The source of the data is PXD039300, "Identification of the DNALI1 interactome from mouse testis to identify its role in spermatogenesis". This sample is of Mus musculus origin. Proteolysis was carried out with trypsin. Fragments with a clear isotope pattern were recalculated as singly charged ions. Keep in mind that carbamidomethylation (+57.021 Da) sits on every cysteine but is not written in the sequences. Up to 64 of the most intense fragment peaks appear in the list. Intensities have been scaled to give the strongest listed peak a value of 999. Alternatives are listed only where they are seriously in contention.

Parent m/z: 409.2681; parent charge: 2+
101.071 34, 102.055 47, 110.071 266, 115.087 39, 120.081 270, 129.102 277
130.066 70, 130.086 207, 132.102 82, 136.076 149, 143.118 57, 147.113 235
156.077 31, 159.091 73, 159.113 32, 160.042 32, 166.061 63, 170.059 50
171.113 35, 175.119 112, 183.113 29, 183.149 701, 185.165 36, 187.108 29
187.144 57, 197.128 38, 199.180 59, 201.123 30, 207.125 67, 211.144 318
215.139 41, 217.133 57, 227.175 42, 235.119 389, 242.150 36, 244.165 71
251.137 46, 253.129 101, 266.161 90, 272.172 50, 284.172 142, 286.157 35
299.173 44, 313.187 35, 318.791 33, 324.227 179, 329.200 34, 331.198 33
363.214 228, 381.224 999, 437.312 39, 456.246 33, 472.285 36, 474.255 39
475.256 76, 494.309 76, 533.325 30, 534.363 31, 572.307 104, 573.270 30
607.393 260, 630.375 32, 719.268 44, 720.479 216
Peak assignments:
* 147.113 = y1
* 284.172 = y2
* 381.224 = y3
* 494.309 = y4
* 607.393 = y5
* 720.479 = y6
* 211.144 = b2
* 324.227 = b3
* 437.312 = b4
* 534.363 = b5
* 129.102 = y1-H2O
* 130.086 = y1-NH3
* 266.161 = y2-H2O
* 363.214 = y3-H2O
* 183.149 = a2
* 199.180 = int(LL-CO)
* 207.125 = int(PH-CO)
* 227.175 = int(LL)
* 235.119 = int(PH)
* 110.071 = imm. H
Rank 1: PLLIPHK 0.99
Modified residues: none; Chemical formula: C40H68N10O8; Calculated mass: 816.5222 Da; Intensity explained: 66%; Cleavages seen: 6 of 6; Precursor neutral mass: 816.522 Da; Peptide ends: one end was not made by the enzyme